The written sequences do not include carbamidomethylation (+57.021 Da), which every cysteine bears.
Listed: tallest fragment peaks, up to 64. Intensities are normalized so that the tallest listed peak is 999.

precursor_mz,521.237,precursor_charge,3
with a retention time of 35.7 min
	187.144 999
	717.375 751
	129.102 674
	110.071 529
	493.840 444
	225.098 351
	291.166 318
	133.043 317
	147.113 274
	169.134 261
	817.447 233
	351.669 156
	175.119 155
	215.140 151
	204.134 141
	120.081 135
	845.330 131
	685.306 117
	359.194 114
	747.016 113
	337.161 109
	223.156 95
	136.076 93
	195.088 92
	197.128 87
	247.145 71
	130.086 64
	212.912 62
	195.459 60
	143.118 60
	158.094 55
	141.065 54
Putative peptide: AQHGFSGCPVTESGK
Match confidence: 90%
Modified residues: only the fixed ones
Chemical formula: C65H100N20O23S
Calculated mass: 1560.6991 Da
Matched intensity: 51%
Backbone bonds with an ion: 6 of 14
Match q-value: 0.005
Order not fixed by the main ion series: A1-H3, G4-G7, P9-E12
Interpreted peaks:
	187.144 999 <n/a>
	717.375 751 <y7>
	129.102 674 <y1-H2O>
	110.071 529 <immonium H>
	493.840 444 <n/a>
	225.098 351 <n/a>
	291.166 318 <y3>
	133.043 317 <immonium C(cam)>
	147.113 274 <y1>
	169.134 261 <n/a>
	817.447 233 <n/a>
	351.669 156 <n/a>
	175.119 155 <n/a>
	215.140 151 <n/a>
	204.134 141 <y2>
	120.081 135 <immonium F>
	845.330 131 <b8>
	685.306 117 <b7>
	359.194 114 <y7++>
	747.016 113 <n/a>
	337.161 109 <b3>
	223.156 95 <n/a>
	136.076 93 <n/a>
	195.088 92 <n/a>
	197.128 87 <n/a>
	247.145 71 <n/a>
	130.086 64 <y1-NH3>
	212.912 62 <n/a>
	195.459 60 <n/a>
	143.118 60 <n/a>
	158.094 55 <n/a>
	141.065 54 <n/a>

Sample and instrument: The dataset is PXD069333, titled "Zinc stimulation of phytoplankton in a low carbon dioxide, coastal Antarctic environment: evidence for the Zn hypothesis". Recorded for this sample: organism: marine phytoplankton community (marine metagenome); material: seawater particulate biomass on GFF filter; setting: coastal Antarctic surface ocean, shipboard incubation; treatment: iron + zinc. Digestion was done with trypsin. Mass spectrometer used: Orbitrap Fusion.